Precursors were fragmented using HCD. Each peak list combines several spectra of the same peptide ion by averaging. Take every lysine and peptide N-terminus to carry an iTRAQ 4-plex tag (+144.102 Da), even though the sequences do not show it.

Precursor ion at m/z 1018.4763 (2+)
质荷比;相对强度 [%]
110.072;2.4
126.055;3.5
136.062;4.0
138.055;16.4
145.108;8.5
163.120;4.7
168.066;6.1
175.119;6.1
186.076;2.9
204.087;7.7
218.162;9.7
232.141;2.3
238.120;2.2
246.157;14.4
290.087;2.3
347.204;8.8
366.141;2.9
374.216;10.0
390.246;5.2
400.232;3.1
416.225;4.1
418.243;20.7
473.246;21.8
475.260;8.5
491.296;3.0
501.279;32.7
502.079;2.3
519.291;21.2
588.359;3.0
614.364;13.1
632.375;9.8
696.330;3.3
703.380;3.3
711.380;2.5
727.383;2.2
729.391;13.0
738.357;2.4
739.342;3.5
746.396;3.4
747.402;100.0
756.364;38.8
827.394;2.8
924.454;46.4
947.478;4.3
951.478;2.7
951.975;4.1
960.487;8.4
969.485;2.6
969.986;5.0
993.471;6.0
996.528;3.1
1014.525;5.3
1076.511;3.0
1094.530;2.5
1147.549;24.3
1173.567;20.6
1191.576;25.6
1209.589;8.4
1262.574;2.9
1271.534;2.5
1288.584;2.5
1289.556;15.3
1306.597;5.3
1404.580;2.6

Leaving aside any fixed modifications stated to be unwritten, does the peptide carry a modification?
Yes. On the peptide: phosphorylation on S9.

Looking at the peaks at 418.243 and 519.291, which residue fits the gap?
Difference 101.048, in line with threonine (T) (residue mass 101.048).

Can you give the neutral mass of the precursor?
It comes to 2034.938 Da, via (m/z − 1.00728) × 2.

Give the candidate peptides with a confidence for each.
TTATLDPTS[Phospho]PAPGEGPSGR
ID confidence: 0.98

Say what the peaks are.
145.108 tag ion
175.119 y1+
218.162 a1+
232.141 y2+
246.157 b1+
347.204 b2+
390.246 a3+
400.232 b3-H2O+
416.225 y4+
418.243 b3+
473.246 y5+
491.296 a4+
501.279 b4-H2O+
519.291 b4+
614.364 b5-H2O+
632.375 b5+
729.391 b6-H2O+
738.357 y8-H2O+
739.342 y8-NH3+
747.402 b6+
756.364 y8+
827.394 y9+
924.454 y10+
969.485 precursor-H3PO4++
969.986 precursor-H3PO4++ iso1
993.471 y11-H3PO4+
1014.525 b9-H3PO4+
1262.574 b11-H2O+
1271.534 y13-H2O+
1289.556 y13+
1306.597 y14-H3PO4+
1404.580 y14+

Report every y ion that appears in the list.
y1, y2, y4, y5, y8, y9, y10, y13 and y14.